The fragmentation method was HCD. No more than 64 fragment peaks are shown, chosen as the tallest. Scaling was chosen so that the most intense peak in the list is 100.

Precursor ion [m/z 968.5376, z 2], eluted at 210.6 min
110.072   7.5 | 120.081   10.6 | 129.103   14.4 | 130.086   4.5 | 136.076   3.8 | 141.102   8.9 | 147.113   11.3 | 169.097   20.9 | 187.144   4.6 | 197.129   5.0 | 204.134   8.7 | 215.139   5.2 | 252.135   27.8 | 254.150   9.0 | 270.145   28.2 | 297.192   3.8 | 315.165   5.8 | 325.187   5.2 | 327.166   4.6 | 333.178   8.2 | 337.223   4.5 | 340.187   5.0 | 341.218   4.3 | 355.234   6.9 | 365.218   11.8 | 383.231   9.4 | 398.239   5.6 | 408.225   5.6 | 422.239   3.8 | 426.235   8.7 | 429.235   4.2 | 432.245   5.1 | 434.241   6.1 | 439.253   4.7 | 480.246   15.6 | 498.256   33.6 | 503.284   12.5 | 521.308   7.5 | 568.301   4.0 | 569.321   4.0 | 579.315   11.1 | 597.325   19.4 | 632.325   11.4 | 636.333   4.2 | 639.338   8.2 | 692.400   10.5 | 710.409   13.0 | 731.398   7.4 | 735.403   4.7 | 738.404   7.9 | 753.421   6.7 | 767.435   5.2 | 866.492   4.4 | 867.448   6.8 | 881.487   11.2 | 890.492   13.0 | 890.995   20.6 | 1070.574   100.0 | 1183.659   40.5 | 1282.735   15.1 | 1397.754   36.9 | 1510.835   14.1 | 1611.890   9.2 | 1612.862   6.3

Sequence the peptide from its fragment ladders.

The uncharged mass of the precursor at m/z 968.5376 (2+) is 1935.061 Da.

From a start of water plus a proton (19.018), the y ions read from the C-terminal end:
y1 147.113: +128.095 = K
y2 204.134: +57.021 = G
y3 333.178: +129.044 = E
y4 432.245: +99.067 = V
y5 503.284: +71.039 = A
y6 632.325: +129.041 = E
y7 731.398: +99.073 = V
y(n) 1070.574: +339.176 = an unassigned stretch
y(n) 1183.659: +113.085 = L/I
y(n) 1282.735: +99.076 = V
y(n) 1397.754: +115.019 = D
y(n) 1510.835: +113.081 = L/I
y(n) 1611.890: +101.055 = T
Whole peptide (MH+) minus the last y ion: 324.18 = an unassigned stretch

The b ions, taken from the N-terminus, build up from a proton (1.007):
b(n) 254.150: +253.143 = a gap, perhaps P + R
b(n) 325.187: +71.037 = A
b(n) 426.235: +101.048 = T
b(n) 753.421: +327.186 = an unassigned stretch
b(n) 866.492: +113.071 = L/I

Partial sequence: <gap 253.143>ATLDVL<gap 339.176>VEAVEGK. L stands for leucine or isoleucine, which have the same mass.

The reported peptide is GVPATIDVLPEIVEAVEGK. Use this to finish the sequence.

253.143 Da is GVP, whose residues add up to 253.143.
339.176 Da is PEI, whose residues add up to 339.179.
Peptide mass: 1935.056 Da (calculated).

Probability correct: 0.99
Fragment matches:
m/z 129.103: a2
m/z 130.086: y1-NH3
m/z 141.102: int. PA-CO
m/z 147.113: y1
m/z 169.097: int. PA
m/z 187.144: int. TI-CO
m/z 197.129: int. VP
m/z 204.134: y2
m/z 215.139: int. TI
m/z 252.135: int. PAT-H2O
m/z 254.150: b3
m/z 270.145: int. PAT
m/z 297.192: a4
m/z 315.165: y3-H2O
m/z 325.187: b4
m/z 333.178: y3
m/z 340.187: int. LPE
m/z 383.231: int. PATI
m/z 398.239: a5
m/z 408.225: b5-H2O
m/z 426.235: b5
m/z 429.235: int. TIDV
m/z 432.245: y4
m/z 439.253: int. VLPE
m/z 498.256: int. PATID
m/z 503.284: y5
m/z 521.308: b6-H2O
m/z 568.301: int. PEIVE
m/z 597.325: int. PATIDV
m/z 632.325: y6
m/z 636.333: b7-H2O
m/z 639.338: int. PEIVEA
m/z 731.398: y7
m/z 735.403: b8-H2O
m/z 753.421: b8
m/z 866.492: b9
m/z 881.487: y17-H2O++
m/z 890.492: y17++
m/z 890.995: y17++ M+1
m/z 1070.574: y10
m/z 1183.659: y11
m/z 1282.735: y12
m/z 1397.754: y13
m/z 1510.835: y14
m/z 1611.890: y15